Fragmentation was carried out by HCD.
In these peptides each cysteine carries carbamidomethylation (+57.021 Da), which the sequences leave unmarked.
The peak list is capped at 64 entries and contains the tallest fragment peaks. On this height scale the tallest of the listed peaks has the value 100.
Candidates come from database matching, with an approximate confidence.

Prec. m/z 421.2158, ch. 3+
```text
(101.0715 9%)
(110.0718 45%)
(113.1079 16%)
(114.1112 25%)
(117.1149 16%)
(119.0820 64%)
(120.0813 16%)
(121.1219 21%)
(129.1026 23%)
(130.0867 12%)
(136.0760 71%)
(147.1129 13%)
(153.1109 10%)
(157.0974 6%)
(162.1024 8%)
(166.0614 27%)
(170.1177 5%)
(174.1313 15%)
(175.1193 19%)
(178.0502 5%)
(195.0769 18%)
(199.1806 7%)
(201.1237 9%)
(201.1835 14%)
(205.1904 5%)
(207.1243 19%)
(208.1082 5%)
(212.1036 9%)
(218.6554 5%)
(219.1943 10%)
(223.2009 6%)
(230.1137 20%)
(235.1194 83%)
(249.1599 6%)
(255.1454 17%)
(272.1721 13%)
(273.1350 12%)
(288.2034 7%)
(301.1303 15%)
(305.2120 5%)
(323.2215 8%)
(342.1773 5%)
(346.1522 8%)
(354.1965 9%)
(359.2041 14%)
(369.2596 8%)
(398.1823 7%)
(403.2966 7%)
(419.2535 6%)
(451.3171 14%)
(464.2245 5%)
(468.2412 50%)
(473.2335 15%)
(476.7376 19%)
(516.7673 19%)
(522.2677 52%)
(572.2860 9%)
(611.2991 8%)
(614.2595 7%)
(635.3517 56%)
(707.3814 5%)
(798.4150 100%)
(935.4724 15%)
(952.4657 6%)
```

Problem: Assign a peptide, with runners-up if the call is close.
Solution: TQPHYIYSPR [0.99]

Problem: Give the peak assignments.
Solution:
798.4150 y6+
235.1194 internal-PH
136.0760 imm(Y)
635.3517 y5+
522.2677 y4+
468.2412 y7++
110.0718 imm(H)
230.1137 b2+
516.7673 y8++
207.1243 internal-PH-CO
175.1193 y1+
255.1454 y2-NH3+
301.1303 internal-HY
935.4724 y7+
359.2041 y3+
272.1721 y2+
273.1350 internal-HY-CO
572.2860 y9-NH3++
212.1036 b2-H2O+
101.0715 imm(Q)
398.1823 internal-PHY
342.1773 y3-NH3+
464.2245 b4+